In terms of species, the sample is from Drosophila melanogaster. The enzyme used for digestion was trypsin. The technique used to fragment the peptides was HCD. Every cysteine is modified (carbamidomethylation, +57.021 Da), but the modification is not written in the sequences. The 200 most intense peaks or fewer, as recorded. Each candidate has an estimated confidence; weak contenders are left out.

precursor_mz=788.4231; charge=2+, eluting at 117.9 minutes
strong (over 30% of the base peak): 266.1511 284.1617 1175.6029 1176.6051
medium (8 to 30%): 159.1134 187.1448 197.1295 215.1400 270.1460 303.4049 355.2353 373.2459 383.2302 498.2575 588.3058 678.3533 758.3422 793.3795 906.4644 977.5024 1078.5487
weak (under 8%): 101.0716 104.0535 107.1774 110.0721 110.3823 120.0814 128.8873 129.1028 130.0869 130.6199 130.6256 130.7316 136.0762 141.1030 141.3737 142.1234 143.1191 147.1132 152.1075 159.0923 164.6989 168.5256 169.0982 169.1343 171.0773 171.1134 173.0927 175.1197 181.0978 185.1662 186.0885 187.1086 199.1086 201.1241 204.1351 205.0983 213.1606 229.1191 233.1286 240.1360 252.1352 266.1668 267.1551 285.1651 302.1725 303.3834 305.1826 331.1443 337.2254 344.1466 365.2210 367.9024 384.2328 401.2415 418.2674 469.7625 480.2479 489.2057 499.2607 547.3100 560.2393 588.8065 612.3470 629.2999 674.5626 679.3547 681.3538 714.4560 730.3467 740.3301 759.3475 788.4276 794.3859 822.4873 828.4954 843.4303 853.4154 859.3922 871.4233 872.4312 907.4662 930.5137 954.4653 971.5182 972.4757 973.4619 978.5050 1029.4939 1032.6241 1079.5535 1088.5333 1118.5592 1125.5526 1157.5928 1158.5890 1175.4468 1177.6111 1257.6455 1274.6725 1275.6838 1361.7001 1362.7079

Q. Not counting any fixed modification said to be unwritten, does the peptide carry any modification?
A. No.

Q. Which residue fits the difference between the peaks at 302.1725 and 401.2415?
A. A residue mass of 99.0684, that of valine (V), matches the observed gap of 99.0690.

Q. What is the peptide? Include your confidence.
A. LTSVPTALDMELTGK
Est. probability: 0.99

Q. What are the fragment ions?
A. 147.11 y1, 204.14 y2, 305.18 y3, 418.27 y4, 547.31 y5, 678.35 y6, 793.38 y7, 906.46 y8, 977.50 y9, 1078.55 y10, 1175.60 y11, 588.31 y11^2+, 1274.67 y12, 1361.70 y13, 681.35 y13^2+, 215.14 b2, 302.17 b3, 401.24 b4, 129.10 y1-H2O, 130.09 y1-NH3, 187.11 y2-NH3, 480.25 y9-H2O^2+, 1157.59 y11-H2O, 1257.65 y12-NH3, 197.13 b2-H2O, 284.16 b3-H2O, 383.23 b4-H2O, 187.14 a2, 373.25 a4, 788.43 precursor^2+, 171.11 int(PT-CO), 173.09 int(TA), 181.10 int(PT-H2O), 199.11 int(PT), 201.12 int(LD-CO), 229.12 int(LD), 252.14 int(PTA-H2O), 270.15 int(PTA), 489.21 int(LDME), 498.26 int(PTALD), 629.30 int(PTALDM), 104.05 immonium M, 285.17 b3-H2O isotope, 384.23 b4-H2O isotope, 499.26 int(PTALD) isotope, 588.81 y11^2+ isotope, 679.35 y6 isotope, 794.39 y7 isotope, 907.47 y8 isotope, 978.51 y9 isotope, 1079.55 y10 isotope, 1158.59 y11-H2O isotope, 1176.61 y11 isotope, 1177.61 y11 2nd isotope, 1275.68 y12 isotope, 1362.71 y13 isotope